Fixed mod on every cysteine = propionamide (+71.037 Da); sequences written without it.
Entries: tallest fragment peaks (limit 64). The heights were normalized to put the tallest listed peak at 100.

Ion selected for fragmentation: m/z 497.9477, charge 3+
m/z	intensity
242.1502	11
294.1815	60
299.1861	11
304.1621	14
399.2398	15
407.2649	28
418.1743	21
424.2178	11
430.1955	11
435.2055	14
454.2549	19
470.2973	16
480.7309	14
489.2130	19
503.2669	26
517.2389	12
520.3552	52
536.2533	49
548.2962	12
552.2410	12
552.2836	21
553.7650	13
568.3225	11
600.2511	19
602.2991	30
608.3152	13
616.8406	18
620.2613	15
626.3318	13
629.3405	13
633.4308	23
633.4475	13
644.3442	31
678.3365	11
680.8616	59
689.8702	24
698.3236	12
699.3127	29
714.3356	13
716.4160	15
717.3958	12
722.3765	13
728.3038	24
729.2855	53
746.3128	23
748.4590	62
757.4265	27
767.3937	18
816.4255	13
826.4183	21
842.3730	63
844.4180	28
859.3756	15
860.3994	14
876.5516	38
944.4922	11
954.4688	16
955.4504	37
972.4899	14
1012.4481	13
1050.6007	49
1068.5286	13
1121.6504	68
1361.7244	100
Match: LQEACKDILLFK
ID confidence: near certain, 99%
Close rivals: none found
Molecular formula: C68H114N16O19S | Precursor mass error: +3.1 ppm | Matched intensity: 53% | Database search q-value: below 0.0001 | Stretches of unproven order: F11-K12
Identified fragments:
y11-NH3: 1361.72
y9: 1121.65
b7-NH3: 842.37
y6: 748.46
y2: 294.18
y11-H2O++: 680.86
y4: 520.36
y8: 1050.60
y7: 876.55
b8-NH3: 955.45
y3: 407.26
y11++: 689.87
y5: 633.43
internal-CKD: 418.17
internal-ACKD: 489.21
y10-H2O++: 616.84
b8-H2O: 954.47
internal-KDIL: 470.30
b8: 972.49
b9-NH3: 1068.53
b2: 242.15
a8: 944.49
b4-H2O: 424.22
b7++: 430.20

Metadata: The biological material was derived from Homo sapiens. Conditions of this sample: material: cerebral cortex; clinical group: Alzheimer disease; extract: sarkosyl-insoluble fraction. The proteins were cleaved with trypsin. Spectra from timsTOF Pro.